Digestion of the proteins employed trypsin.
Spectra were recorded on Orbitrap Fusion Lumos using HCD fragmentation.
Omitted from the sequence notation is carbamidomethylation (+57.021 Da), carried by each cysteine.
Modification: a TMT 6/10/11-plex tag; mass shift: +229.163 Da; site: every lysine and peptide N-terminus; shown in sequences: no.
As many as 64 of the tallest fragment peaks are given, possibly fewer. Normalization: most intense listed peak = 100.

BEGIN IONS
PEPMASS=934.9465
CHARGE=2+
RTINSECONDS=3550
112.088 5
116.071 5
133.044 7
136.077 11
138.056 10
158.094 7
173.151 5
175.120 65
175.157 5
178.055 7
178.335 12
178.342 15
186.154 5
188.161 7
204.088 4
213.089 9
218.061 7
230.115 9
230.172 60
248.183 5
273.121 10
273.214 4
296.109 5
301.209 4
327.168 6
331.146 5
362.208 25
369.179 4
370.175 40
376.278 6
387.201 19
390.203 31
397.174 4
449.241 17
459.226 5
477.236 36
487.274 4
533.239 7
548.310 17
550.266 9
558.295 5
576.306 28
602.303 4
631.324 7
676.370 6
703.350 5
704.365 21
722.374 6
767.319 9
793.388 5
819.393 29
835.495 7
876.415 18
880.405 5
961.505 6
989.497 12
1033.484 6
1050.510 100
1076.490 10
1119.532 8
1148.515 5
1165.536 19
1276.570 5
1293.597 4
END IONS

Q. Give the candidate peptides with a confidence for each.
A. CSVQN(deam)GLLGCYPDR
Probability: 99%

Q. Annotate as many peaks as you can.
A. 112.09 is imm. R-NH3 | 133.04 is imm. C(cam) | 136.08 is imm. Y | 158.09 is y1-NH3 | 175.12 is y1 | 213.09 is internal PD | 218.06 is internal GC | 230.17 is whole tag | 273.12 is y2-NH3 | 331.15 is internal LGC | 362.21 is a1 | 370.18 is y3-NH3 | 387.20 is y3 | 390.20 is b1 | 449.24 is a2 | 459.23 is b2-H2O | 477.24 is b2 | 533.24 is y4-NH3 | 548.31 is a3 | 550.27 is y4 | 558.30 is b3-H2O | 576.31 is b3 | 676.37 is a4 | 704.37 is b4 | 767.32 is y6 | 819.39 is b5 | 876.42 is b6 | 880.41 is y7 | 961.51 is a7 | 989.50 is b7 | 1033.48 is y9-NH3 | 1050.51 is y9 | 1148.52 is y10-NH3 | 1165.54 is y10 | 1276.57 is y11-NH3 | 1293.60 is y11

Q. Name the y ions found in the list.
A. y1, y3, y4, y6, y7, y9, y10 and y11.